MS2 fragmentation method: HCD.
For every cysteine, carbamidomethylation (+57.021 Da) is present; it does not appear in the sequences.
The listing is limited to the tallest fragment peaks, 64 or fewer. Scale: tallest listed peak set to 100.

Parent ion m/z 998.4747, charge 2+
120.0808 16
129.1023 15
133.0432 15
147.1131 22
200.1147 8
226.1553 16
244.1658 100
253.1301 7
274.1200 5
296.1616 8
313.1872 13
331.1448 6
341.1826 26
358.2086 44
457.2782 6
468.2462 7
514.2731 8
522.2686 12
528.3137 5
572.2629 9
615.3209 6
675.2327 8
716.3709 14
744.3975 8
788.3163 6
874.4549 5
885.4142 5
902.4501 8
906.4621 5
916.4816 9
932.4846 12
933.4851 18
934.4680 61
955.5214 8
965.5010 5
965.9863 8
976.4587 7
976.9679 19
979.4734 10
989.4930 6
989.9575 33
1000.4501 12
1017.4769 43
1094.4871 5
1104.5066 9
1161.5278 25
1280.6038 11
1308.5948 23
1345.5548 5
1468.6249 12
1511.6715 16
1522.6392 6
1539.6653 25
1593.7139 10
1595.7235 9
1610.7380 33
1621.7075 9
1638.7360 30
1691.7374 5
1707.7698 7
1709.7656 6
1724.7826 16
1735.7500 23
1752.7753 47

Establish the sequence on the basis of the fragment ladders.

Precursor at m/z 998.4747 and 2+, hence neutral mass 1994.935 Da.

y ions: C-terminus first, starting mass water plus a proton (19.018):
y1 147.1131: +128.0953 = K
y2 244.1658: +97.0527 = P
y3 358.2086: +114.0428 = N
y4 457.2782: +99.0696 = V
y5 528.3137: +71.0355 = A
y? 979.4734: +451.1597 = residues not identified by this step
y? 1094.4871: +115.0137 = D
y? 1610.7380: +516.2509 = residues not identified by this step
From the final y ion to the full peptide (MH+): 385.20 = residues not identified by this step

b ions read from the N-terminal end; the starting point is a proton (1.007):
b? 200.1147: +199.1074 = a gap, perhaps A + Q
b? 514.2731: +314.1584 = a gap, perhaps K + W
b? 615.3209: +101.0478 = T
b? 716.3709: +101.0500 = T
b? 902.4501: +186.0792 = W
b? 1017.4769: +115.0268 = D
b? 1104.5066: +87.0297 = S
b? 1161.5278: +57.0212 = G
b? 1308.5948: +147.0670 = F
b? 1468.6249: +160.0301 = C(+57.02)
b? 1539.6653: +71.0404 = A
b? 1638.7360: +99.0707 = V
b? 1752.7753: +114.0393 = N
Difference between MH+ less water and the last b ion: 225.16 = a gap, perhaps K + P

The complement of y 1610.7380 lies 186.10 from b 200.1147: a gap, perhaps W, or S + V
The complement of y 1610.7380 lies 128.06 from b 514.2731: Q

From these steps alone: <199.1074><186.10>QTTWDSGFCAVNPK.

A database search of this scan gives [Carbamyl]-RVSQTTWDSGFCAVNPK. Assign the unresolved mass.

[Carbamyl]-R accounts for the 199.1074 gap (calc. 199.107).
VS accounts for the 186.10 gap (calc. 186.100).
Total: 1994.927 Da calculated, 1994.935 Da from the precursor.

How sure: very high
Interpreted peaks: {"y1": 147.1131, "y2": 244.1658, "y3": 358.2086, "y4": 457.2782, "y5": 528.3137, "y9": 979.4734, "y10": 1094.4871, "y14": 1610.7380, "b1": 200.1147, "b4": 514.2731, "b5": 615.3209, "b6": 716.3709, "b7": 902.4501, "b8": 1017.4769, "b9": 1104.5066, "b10": 1161.5278, "b11": 1308.5948, "b12": 1468.6249, "b13": 1539.6653, "b14": 1638.7360, "b15": 1752.7753, "y1-18": 129.1023, "y2-18": 226.1553, "y3-17": 341.1826, "y14-17": 1593.7139, "b7-17": 885.4142, "b8-17": 1000.4501, "b10-18^2": 572.2629, "b13-17": 1522.6392, "b14-17": 1621.7075, "b15-17": 1735.7500, "a7": 874.4549, "a11": 1280.6038, "a13": 1511.6715, "a15": 1724.7826, "precursor-17^2": 989.9575, "internal CAV": 331.1448, "imm. F": 120.0808, "imm. C(cam)": 133.0432}